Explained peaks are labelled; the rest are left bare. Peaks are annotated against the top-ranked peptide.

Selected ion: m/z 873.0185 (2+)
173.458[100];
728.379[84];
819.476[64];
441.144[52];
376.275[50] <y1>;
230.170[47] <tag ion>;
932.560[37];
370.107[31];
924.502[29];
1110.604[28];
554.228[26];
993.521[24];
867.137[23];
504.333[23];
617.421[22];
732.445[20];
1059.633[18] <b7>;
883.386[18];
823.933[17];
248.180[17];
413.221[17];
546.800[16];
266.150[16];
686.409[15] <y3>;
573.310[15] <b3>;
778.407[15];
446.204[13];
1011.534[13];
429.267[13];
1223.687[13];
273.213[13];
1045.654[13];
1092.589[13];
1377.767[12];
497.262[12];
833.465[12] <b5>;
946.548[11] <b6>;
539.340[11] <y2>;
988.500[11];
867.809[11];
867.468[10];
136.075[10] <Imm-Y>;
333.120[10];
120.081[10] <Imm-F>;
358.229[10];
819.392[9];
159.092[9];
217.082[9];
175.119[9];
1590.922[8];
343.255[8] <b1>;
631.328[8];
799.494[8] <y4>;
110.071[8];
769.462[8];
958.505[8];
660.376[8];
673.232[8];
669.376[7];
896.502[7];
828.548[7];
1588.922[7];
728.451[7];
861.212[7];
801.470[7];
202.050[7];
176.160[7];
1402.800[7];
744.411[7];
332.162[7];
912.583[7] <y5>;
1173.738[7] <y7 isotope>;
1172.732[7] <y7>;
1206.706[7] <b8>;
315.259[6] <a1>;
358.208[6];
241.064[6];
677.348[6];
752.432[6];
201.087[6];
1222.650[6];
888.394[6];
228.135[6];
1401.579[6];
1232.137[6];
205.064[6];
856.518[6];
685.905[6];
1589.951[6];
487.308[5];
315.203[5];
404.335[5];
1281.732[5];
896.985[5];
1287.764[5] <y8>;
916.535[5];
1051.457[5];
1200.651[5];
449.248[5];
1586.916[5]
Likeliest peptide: (tmt)-LDDLFLIFYK(tmt), probability 99%
Matched intensity: 18%
Protein: Serine/threonine-protein phosphatase with EF-hands 1 (PPEF1, O14829)
Protein positions: 177-186
Protein's organism: Homo sapiens

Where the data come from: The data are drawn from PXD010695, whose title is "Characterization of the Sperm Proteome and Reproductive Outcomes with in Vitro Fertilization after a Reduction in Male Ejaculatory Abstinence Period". The sample was obtained from Homo sapiens. Conditions of this sample: material: sperm from semen; clinical group: normal. Protease: trypsin. Acquisition: HCD on Orbitrap Fusion.